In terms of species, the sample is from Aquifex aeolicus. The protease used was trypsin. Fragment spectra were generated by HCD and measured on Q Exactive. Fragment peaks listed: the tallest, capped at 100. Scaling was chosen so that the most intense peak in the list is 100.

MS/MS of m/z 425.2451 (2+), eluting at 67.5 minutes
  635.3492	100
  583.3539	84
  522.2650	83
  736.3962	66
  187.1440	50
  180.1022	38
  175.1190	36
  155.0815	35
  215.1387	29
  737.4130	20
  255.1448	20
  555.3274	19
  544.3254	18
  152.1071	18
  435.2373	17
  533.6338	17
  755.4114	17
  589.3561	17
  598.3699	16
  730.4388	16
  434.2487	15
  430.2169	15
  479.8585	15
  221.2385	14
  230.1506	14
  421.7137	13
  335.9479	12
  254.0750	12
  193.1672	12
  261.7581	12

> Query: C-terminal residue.
The residue is arginine (R).

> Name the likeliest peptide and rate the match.
LTISYPR 0.99

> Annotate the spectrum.
* 635.3492 = y5
* 522.2650 = y4
* 736.3962 = y6
* 187.1440 = a2
* 175.1190 = y1
* 215.1387 = b2
* 255.1448 = y2-17
* 435.2373 = y3

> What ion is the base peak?
The peak at m/z 635.3492 is y5: the last 5 residues (ISYPR), charge 1+.